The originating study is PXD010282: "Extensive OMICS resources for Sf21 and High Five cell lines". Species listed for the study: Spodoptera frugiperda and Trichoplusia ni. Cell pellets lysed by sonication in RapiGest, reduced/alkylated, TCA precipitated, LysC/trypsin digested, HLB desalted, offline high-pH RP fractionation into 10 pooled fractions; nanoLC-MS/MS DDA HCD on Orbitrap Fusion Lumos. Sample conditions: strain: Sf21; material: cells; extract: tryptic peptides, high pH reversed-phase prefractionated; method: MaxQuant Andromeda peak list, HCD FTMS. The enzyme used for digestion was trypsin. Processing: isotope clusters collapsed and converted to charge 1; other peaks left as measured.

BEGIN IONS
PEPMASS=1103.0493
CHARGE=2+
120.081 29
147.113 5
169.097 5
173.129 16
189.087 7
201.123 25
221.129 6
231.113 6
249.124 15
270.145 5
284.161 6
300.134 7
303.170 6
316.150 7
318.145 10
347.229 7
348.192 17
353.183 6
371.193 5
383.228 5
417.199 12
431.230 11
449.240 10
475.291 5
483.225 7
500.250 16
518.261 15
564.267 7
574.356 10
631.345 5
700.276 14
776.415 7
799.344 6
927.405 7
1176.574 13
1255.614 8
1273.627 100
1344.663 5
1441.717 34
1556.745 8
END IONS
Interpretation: SLFTSIDPAPPSSESDVQSLK
Confidence: confident, 99%
Alternatives: none found
Theoretical neutral mass: 2204.0849 Da; Mass error: -0.4 ppm; Bonds covered: 13 of 20; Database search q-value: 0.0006
What each peak is:
120.081	imm F
147.113	y1
169.097	int(PA)
173.129	a2
189.087	int(TS)
201.123	b2
221.129	int(FT-CO)
231.113	int(FT-H2O)
249.124	int(FT)
316.150	int(SID)
347.229	y3
348.192	b3
353.183	int(APPS)
417.199	int(TSID)
431.230	b4-H2O
449.240	b4
475.291	y4
518.261	b5-H2O
574.356	y5
631.345	b6-H2O
776.415	y7
1176.574	y11
1255.614	y12-H2O
1273.627	y12
1344.663	y13
1441.717	y14
1556.745	y15